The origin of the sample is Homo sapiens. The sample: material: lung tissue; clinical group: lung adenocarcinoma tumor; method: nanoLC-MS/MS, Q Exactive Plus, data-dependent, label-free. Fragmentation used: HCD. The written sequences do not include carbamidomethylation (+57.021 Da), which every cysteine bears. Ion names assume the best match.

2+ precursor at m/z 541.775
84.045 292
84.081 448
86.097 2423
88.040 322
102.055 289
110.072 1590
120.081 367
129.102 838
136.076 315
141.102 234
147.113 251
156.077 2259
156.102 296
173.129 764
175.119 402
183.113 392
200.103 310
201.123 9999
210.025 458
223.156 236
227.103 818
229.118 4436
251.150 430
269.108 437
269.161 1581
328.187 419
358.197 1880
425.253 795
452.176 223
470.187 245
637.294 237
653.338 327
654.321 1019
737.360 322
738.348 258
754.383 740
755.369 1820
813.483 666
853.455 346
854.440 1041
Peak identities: 156.077 y1, 269.161 y2, 425.253 y4, 654.321 y6, 755.369 y7, 854.440 y8, 229.118 b2, 328.187 b3, 251.150 y2-H2O, 637.294 y6-NH3, 737.360 y7-H2O, 738.348 y7-NH3, 88.040 a1, 201.123 a2, 86.097 imm. L/I, 110.072 imm. H
Candidates, best first:
1. DIVTNN[+0.9840]GVIH: 95%
Modifications: deamidation on N6
Chemical formula: C46H75N13O17
Bonds covered: 6 of 9
Protein: Periostin (POSTN, Q15063)
Position in protein: 350-359
Organism: Homo sapiens
Precursor neutral mass: 1081.535 Da